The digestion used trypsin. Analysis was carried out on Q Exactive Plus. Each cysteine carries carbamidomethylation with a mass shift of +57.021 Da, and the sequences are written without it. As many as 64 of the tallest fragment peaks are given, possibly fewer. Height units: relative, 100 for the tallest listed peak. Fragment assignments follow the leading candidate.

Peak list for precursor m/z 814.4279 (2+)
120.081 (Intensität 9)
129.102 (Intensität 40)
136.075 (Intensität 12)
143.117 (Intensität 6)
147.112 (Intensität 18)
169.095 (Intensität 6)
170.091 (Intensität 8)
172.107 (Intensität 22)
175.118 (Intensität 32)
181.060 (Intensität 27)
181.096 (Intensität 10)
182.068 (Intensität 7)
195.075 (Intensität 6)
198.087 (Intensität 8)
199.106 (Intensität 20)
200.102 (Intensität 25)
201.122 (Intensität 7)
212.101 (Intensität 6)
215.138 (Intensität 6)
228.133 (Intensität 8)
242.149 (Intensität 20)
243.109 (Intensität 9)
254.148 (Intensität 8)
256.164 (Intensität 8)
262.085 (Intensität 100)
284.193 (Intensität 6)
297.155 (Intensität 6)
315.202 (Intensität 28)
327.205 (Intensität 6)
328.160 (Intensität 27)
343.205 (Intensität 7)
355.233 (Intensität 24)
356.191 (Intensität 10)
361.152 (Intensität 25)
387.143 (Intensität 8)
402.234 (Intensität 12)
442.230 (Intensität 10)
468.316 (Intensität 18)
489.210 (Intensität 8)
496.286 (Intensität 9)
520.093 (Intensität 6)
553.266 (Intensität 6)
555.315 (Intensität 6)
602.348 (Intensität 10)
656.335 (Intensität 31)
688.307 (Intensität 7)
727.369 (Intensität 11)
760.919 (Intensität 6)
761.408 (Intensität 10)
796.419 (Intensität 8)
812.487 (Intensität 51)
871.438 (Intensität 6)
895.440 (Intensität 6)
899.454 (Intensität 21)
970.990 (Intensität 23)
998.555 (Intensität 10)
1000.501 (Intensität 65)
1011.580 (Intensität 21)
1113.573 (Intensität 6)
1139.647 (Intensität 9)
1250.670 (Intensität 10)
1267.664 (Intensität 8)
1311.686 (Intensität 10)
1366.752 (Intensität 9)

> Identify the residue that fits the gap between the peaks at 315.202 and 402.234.
Observed 87.032, residue mass 87.032, matched to serine (S).

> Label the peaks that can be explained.
147.112 -> y1, 315.202 -> y3, 402.234 -> y4, 602.348 -> y6, 812.487 -> y8, 1011.580 -> y10, 1139.647 -> y11, 1366.752 -> y13, 262.085 -> b2, 361.152 -> b3, 489.210 -> b4, 688.307 -> b6, 129.102 -> y1-H2O, 201.122 -> y2-NH3, 1250.670 -> y12-NH3, 198.087 -> b2-CH4SO, 297.155 -> b3-CH4SO, 328.160 -> int. QQA, 356.191 -> int. VQQ

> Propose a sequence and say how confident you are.
NM[Oxidation]VQQAQPISLSPAK
Reliability: almost certain, 99%
Competing matches: -

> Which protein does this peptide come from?
Mitochondrial carrier (PTTT1_LOCUS15778, A0A8J9X3F5), residues 12 to 26.

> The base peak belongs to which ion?
It is b2 at m/z 262.085: the first 2 residues (NM), charge 1+.

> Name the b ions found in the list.
b2, b3, b4 and b6.